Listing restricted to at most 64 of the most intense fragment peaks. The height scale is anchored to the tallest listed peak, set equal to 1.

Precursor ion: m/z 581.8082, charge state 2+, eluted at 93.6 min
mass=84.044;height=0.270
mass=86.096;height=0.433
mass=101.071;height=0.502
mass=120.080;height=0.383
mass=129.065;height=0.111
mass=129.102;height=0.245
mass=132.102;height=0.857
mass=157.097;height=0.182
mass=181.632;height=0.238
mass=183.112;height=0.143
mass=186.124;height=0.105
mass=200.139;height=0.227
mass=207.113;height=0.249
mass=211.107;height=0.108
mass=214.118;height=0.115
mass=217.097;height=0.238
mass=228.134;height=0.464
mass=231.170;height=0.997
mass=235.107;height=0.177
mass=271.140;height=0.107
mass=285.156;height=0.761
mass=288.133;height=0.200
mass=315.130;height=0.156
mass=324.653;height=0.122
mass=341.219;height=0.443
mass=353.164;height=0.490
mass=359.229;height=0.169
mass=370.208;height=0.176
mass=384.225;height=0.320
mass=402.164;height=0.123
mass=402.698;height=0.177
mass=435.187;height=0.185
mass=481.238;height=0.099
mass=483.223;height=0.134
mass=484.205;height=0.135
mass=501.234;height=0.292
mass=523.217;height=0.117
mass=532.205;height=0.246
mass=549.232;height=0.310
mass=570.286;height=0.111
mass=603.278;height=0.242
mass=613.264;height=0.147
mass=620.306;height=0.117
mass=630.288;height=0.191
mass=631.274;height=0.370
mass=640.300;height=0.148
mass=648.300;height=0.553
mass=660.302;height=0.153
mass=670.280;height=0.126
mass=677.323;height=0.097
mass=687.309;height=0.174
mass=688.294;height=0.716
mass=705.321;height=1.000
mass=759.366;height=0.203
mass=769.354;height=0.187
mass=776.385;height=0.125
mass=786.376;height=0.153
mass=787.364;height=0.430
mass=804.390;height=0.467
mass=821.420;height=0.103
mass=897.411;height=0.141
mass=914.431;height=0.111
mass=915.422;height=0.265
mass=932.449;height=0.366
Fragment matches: imm. E-H2O = 84.044, imm. L/I = 86.096, imm. Q = 101.071, imm. F = 120.080, int(VG-CO) = 129.102, y_1 = 132.102, int(VG) = 157.097, int(NV-CO) = 186.124, int(VQ-CO) = 200.139, a_2 = 207.113, int(NV) = 214.118, b_2-H2O = 217.097, int(VQ) = 228.134, y_2 = 231.170, b_2 = 235.107, int(NVG) = 271.140, int(GVQ) = 285.156, b_3-H2O = 288.133, int(AEN) = 315.130, y_3-H2O = 341.219, y_3 = 359.229, int(NVGV) = 370.208, int(VGVQ) = 384.225, int(SAEN) = 402.164, b_4 = 435.187, b_5-NH3 = 532.205, b_5 = 549.232, a_6 = 620.306, b_6-H2O = 630.288, b_6-NH3 = 631.274, b_6 = 648.300, a_7 = 677.323, b_7-H2O = 687.309, b_7-NH3 = 688.294, b_7 = 705.321, b_8-H2O = 786.376, b_8-NH3 = 787.364, b_8 = 804.390, b_9-H2O = 914.431, b_9-NH3 = 915.422, b_9 = 932.449
Peptide call: FSAENVGVQVL (confident, 99%)
Mods: none
Chemical formula: C52H83N13O17
Monoisotopic mass: 1161.6030 Da
Share of listed intensity explained: 78%
Backbone bonds with an ion: 8 of 10
Observed mass: 1161.602 Da
Order not fixed by the main ion series: F1-S2, A3-E4

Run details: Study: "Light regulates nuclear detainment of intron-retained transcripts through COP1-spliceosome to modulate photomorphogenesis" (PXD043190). Sample species: Arabidopsis thaliana. Experimental condition: genotype: DCS1 overexpression (YFP tag); treatment: immunoprecipitation bait DCS1 (YFP tag). Protease for the digest: trypsin. Instrument = Orbitrap Fusion; fragmentation = HCD.